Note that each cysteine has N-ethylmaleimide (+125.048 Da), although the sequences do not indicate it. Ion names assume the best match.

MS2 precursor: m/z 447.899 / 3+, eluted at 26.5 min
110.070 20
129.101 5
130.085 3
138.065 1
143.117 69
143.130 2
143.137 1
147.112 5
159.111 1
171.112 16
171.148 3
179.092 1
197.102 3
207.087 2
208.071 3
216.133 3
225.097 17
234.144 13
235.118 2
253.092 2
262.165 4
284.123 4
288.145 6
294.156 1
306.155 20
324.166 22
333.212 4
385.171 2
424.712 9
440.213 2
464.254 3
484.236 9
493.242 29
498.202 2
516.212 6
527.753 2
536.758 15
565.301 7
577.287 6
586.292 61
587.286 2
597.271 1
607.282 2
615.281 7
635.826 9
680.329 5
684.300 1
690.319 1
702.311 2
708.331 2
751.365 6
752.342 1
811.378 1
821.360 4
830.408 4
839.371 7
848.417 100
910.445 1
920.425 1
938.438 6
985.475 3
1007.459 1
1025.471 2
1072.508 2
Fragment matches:
  848.42 y8
  143.12 a2
  586.29 y11^2+
  493.24 y9^2+
  324.17 int. VSH
  110.07 immonium H
  306.16 int. HPA
  225.10 int. SH
  171.11 b2
  536.76 y10^2+
  234.14 y2
  484.24 y9-H2O^2+
  635.83 y12^2+
  424.71 y8^2+
  615.28 int. PADTMV
  565.30 y5
  516.21 int. PADTM
  577.29 y11-H2O^2+
  751.37 y7
  680.33 y6
  129.10 y1-H2O
  147.11 y1
  333.21 y3
  284.12 int. PAD
  830.41 y8-H2O
  985.48 y9
  197.10 int. SH-CO
  464.25 y4
  216.13 y2-H2O
  130.09 y1-NH3
  527.75 y10-H2O^2+
  385.17 int. PADT
  1072.51 y10
  235.12 int. HP
  207.09 int. SH-H2O
Match: AVVSHPADTMVSK
Probability: 0.99
Elemental formula: C57H96N16O19S
Calculated monoisotopic mass: 1340.6758 Da
Intensity explained: 88%
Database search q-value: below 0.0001
Observed mass: 1340.675 Da
Termini: one end was not made by the enzyme

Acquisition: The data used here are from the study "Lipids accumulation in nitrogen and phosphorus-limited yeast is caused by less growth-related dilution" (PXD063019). The study covers Yarrowia lipolytica and Rhodotorula toruloides. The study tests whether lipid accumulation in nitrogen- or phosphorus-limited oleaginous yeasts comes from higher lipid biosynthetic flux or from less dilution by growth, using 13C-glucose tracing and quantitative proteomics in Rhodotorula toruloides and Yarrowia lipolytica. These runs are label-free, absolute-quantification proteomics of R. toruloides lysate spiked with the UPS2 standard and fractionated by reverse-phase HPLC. The sample: strain: IFO0880; material: cells; method: label-free data-dependent acquisition, Orbitrap Fusion Lumos. Digestion of the proteins employed trypsin. For these spectra the fragmentation method was HCD.